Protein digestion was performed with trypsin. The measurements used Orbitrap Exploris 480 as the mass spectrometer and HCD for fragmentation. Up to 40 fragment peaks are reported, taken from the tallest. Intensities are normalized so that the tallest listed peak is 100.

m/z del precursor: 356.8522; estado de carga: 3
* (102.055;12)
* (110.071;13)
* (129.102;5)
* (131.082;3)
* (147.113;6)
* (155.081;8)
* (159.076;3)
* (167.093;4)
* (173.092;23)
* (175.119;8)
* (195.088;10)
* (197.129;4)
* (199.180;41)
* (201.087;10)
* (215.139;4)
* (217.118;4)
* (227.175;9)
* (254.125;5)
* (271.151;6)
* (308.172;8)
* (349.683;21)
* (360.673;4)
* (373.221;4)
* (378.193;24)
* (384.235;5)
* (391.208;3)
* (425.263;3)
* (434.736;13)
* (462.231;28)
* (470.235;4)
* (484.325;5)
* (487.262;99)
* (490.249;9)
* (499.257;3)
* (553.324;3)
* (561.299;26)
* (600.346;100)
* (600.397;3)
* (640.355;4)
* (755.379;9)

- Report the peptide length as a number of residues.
  It has 10 residues.

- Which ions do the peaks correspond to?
  102.055 Imm-E
110.071 Imm-H
173.092 a(2)
175.119 y(1)
201.087 b(2)
308.172 internal IGH
349.683 y(6) 2+
378.193 y(7) 2+
434.736 y(8) 2+
462.231 y(4)
499.257 y(9) 2+
561.299 y(5)
755.379 y(7)

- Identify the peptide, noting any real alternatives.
  1. AEIGHVSAER (confidence 99%)

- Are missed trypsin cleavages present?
  No missed cleavages.

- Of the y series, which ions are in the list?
  y1, y4, y5, y6, y7, y8 and y9.